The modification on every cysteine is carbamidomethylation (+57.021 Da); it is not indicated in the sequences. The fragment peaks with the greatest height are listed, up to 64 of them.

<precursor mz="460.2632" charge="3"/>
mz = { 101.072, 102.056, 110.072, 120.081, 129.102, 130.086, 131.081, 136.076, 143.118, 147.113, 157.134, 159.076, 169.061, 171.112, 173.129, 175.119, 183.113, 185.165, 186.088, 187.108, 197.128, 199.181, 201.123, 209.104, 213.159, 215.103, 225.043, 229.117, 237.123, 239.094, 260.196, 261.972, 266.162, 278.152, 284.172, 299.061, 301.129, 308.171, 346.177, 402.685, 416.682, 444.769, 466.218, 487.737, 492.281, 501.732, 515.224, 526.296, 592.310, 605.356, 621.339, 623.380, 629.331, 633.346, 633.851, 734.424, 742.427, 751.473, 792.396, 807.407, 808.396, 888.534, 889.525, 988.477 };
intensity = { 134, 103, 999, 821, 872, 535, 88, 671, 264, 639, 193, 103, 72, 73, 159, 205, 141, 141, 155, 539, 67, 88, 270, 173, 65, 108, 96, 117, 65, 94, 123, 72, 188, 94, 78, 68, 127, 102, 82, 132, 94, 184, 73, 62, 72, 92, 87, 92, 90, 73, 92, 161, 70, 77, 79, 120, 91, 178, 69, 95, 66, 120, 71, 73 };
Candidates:
  IDVYHKYSLIK, probability 99%
Monoisotopic mass: 1377.7656 Da
Bond coverage: 8 of 10
Protein match: Protein S100-A8 (S100A8, P05109)
Ions assigned: 147.113 -> y1, 260.196 -> y2, 623.380 -> y5, 751.473 -> y6, 888.534 -> y7, 444.769 -> y7²⁺, 526.296 -> y8²⁺, 633.346 -> y10²⁺, 229.117 -> b2, 129.102 -> y1-H2O, 130.086 -> y1-NH3, 605.356 -> y5-H2O, 988.477 -> b8-H2O, 201.123 -> a2, 492.281 -> int KYSL, 515.224 -> int DVYH, 110.072 -> imm. H, 136.076 -> imm. Y, 633.851 -> y10²⁺ iso1

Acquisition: Sample source (organism): Homo sapiens. Experimental condition: material: peripheral blood mononuclear cells; treatment: inflammatory stimulation plus dexamethasone; extract: cytoplasmic proteins. For these spectra the fragmentation method was HCD.